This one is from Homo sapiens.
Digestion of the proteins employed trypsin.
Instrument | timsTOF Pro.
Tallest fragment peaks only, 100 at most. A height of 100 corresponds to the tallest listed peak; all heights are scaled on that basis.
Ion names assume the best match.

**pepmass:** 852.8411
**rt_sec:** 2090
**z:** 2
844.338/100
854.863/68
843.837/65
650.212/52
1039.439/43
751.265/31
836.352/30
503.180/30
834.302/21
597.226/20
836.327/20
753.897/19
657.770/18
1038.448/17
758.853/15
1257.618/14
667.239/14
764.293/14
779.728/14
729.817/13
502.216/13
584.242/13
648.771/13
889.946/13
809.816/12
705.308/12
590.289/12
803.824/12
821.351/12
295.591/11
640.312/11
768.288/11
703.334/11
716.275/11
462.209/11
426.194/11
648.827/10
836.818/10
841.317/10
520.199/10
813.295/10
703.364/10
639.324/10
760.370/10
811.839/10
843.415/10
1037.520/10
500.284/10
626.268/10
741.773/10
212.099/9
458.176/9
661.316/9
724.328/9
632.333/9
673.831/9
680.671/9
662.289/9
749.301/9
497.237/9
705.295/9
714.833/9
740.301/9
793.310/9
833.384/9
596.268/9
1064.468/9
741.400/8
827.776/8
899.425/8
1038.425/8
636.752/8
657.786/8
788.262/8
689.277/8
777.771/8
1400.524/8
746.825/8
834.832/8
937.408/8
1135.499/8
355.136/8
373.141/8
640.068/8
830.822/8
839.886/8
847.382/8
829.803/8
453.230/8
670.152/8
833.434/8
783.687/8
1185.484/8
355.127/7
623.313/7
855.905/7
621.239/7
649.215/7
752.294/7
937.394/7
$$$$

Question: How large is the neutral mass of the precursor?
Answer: With 1.00728 as the proton mass, (m/z − 1.00728) × 2 = 1703.668 Da.

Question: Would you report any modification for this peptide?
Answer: The answer is yes: oxidation on M5.

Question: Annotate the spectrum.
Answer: 590.289 = y5; 705.308 = y6; 836.352 = y7; 937.394 = y8; 1038.448 = y9; 1185.484 = y10; 373.141 = b3; 520.199 = b4; 667.239 = b5; 768.288 = b6; 502.216 = y4-17; 584.242 = y10-18^2+; 657.770 = y11-18^2+; 355.127 = b3-18; 503.180 = b4-17; 650.212 = b5-17; 751.265 = b6-17; 740.301 = a6; 843.837 = parent-18^2+; 844.338 = parent-17^2+

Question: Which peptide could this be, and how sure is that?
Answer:
  QEDFM[+15.9949]TTMDANEEK: firm, 99%